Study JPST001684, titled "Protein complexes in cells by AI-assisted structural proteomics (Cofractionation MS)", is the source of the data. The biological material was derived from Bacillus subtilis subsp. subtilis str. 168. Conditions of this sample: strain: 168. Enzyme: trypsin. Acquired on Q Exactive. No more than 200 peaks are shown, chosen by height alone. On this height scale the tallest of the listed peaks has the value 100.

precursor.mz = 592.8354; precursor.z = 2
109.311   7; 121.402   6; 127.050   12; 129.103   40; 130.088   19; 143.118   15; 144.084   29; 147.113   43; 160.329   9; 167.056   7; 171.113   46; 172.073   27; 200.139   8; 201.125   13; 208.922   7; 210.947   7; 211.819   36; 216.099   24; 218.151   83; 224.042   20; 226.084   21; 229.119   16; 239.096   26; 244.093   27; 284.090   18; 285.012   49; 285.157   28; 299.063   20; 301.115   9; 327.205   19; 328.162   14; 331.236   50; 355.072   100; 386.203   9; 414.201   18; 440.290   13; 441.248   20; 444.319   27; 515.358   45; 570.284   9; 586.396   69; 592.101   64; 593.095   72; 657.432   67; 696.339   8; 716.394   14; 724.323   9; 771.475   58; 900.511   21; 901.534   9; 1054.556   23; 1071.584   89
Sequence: IGNENAAALIAK
Probability: 99%
Could also be: none in contention
Mods: none
Formula: C51H89N15O17
Theoretical neutral mass: 1183.6561 Da
Bonds covered: 11 of 11
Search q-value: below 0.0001
Taxon: Bacillus subtilis
Order not fixed by the main ion series: none
What each peak is:
1071.584: y(11)
218.151: y(2)
586.396: y(6)
657.432: y(7)
771.475: y(8)
331.236: y(3)
171.113: b(2)
515.358: y(5)
147.113: y(1)
129.103: y(1)-18
285.157: b(3)
444.319: y(4)
172.073: int. GN
244.093: int. NE
216.099: int. NE-28
1054.556: y(11)-17
226.084: int. NE-18
900.511: y(9)
130.088: y(1)-17
327.205: int. AAAL
414.201: b(4)
143.118: a(2)
328.162: int. NAAA
201.125: y(2)-17
724.323: b(8)-17
301.115: int. GNE
386.203: a(4)
200.139: y(2)-18